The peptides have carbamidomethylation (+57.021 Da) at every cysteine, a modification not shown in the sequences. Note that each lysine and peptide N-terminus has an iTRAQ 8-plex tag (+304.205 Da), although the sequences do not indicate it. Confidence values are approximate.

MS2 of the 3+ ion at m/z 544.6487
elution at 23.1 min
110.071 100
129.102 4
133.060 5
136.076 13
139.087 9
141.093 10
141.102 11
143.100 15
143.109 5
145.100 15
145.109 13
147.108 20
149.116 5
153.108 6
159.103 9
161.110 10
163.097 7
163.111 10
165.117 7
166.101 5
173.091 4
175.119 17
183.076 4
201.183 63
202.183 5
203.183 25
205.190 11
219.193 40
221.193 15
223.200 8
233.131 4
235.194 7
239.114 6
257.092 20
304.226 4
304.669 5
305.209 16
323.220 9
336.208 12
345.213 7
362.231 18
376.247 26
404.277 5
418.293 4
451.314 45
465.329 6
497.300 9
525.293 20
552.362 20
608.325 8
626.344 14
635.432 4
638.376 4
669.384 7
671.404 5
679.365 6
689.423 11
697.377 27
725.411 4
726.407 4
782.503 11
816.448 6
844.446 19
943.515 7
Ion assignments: 110.071: Imm-H | 136.076: Imm-Y | 173.091: int(TA) | 239.114: int(HT) | 305.209: cleaved tag | 336.208: y3-H2O^2+ | 345.213: y3^2+ | 362.231: b1 | 451.314: y1 | 497.300: a2 | 525.293: b2 | 552.362: y2 | 608.325: b3-H2O | 626.344: b3 | 669.384: a4 | 671.404: y3-H2O | 679.365: b4-H2O | 689.423: y3 | 697.377: b4 | 816.448: a5 | 844.446: b5 | 943.515: b6
Top candidate: GYTAFVHTK
Est. probability: 99%
Formula: C62[13C]14H118N18[15N]2O19; Calculated monoisotopic mass: 1630.9293 Da; Cleavages seen: 8 of 8; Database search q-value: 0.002; Order taken from the database: none

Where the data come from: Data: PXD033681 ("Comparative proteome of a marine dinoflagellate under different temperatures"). organism=Prorocentrum donghaiense. Digestion protease: trypsin. MS2 spectra: HCD, acquired on Q Exactive.